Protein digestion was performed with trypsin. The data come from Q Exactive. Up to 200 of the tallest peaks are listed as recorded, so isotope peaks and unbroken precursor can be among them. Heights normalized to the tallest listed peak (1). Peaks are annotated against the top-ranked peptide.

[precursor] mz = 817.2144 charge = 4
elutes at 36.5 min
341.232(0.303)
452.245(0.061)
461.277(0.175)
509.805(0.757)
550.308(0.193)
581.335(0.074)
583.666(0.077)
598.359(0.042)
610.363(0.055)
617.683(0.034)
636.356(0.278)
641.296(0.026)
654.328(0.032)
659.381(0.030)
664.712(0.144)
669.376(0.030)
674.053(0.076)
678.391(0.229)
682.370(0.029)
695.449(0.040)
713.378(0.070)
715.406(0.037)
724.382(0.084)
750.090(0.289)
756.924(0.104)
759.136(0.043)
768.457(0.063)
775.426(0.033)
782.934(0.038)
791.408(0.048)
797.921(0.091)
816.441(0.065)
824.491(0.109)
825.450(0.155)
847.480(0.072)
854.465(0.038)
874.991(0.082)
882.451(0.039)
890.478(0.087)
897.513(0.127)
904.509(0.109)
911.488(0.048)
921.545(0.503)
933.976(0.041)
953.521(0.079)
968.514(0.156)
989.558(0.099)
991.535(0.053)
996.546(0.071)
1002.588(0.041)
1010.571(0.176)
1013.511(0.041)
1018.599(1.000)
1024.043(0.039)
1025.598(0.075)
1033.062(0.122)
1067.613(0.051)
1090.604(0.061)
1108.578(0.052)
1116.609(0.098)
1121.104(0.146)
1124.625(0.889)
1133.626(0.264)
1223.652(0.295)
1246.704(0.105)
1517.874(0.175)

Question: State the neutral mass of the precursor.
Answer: It is 3264.828 Da, since (m/z − 1.00728) × 4 gives that value.

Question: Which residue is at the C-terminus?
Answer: K, lysine.

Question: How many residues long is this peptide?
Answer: Residues: 30.

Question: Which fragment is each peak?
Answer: y9 (1018.60), b21(2+) (1124.63), y9(2+) (509.81), y8 (921.55), b21(3+) (750.09), b18(3+) (636.36), y10 (1133.63), b19(2+) (1010.57), y8(2+) (461.28), y14 (1517.87), b15(2+) (825.45), y20(2+) (1121.10), b9 (897.51), y8-17 (904.51), y7 (824.49), y11 (1246.70), b14(2+) (756.92), y10-17 (1116.61), internal PIYNHV (724.38), b16(2+) (874.99), b16(3+) (583.67), b19(3+) (674.05), b10 (1025.60), b6-17 (581.34), b8 (768.46), y4-17 (452.25), b6 (598.36), y6 (695.45), y19(3+) (715.41)

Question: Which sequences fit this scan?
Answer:
1. ALKN[+0.9840]GIAVEKPIYNHVTGLLDPPELIQPPK - high